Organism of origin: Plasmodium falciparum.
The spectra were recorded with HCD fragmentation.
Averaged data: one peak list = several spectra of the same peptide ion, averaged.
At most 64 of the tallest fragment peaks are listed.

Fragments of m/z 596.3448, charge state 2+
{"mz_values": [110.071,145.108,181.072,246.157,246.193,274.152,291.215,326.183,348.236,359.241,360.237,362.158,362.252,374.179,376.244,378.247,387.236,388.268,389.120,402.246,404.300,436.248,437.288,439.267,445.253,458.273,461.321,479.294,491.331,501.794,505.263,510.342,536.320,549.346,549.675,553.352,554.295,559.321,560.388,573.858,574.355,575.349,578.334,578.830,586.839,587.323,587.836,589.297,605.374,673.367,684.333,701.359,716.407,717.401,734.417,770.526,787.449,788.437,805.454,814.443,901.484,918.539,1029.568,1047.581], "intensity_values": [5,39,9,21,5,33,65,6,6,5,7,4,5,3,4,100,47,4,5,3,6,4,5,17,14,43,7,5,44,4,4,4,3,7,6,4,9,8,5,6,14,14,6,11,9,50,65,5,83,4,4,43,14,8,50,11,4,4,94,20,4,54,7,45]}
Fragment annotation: y(1) (291.215); y(2) (378.247); y(3) (491.331); y(4) (605.374); y(5) (734.417); y(6) (805.454); y(7) (918.539); b(1) (274.152); b(2) (387.236); b(3) (458.273); b(5) (701.359); b(6) (814.443); y(2)-18 (360.237); y(5)-18 (716.407); y(6)-18 (787.449); b(5)-17 (684.333); a(1) (246.157); a(2) (359.241); a(5) (673.367); p-17^2 (587.836); intact tag (145.108); y(5)-18 M+1 (717.401)
Proposed sequence: [iTRAQ4plex]-EIAENLSK[iTRAQ4plex] (firm, 99%)